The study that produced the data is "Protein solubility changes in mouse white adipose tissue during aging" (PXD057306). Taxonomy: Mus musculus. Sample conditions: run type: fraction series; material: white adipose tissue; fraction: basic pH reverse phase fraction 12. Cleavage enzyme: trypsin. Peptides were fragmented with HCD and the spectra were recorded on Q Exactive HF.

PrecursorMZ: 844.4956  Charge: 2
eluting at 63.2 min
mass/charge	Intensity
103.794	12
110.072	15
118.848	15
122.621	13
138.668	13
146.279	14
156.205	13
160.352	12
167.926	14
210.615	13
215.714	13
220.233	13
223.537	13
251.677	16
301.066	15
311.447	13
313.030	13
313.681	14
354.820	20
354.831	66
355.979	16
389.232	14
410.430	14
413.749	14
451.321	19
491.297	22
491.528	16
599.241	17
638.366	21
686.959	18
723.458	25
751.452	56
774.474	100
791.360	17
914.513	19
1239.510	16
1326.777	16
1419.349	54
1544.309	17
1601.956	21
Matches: {"(+304.21)-WFLYPPEK(+304.21)": "highly likely"}
Mods: a TMTpro tag on the N-terminus and a TMTpro tag on K8
Calculated monoisotopic mass: 1686.9631 Da
Precursor mass error: +8.0 ppm
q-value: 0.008
Order taken from the database: P5-E7
Ion assignments:
m/z 451.321: y1
m/z 491.297: b1
m/z 638.366: b2
m/z 723.458: a3
m/z 751.452: b3
m/z 774.474: y4
m/z 914.513: b4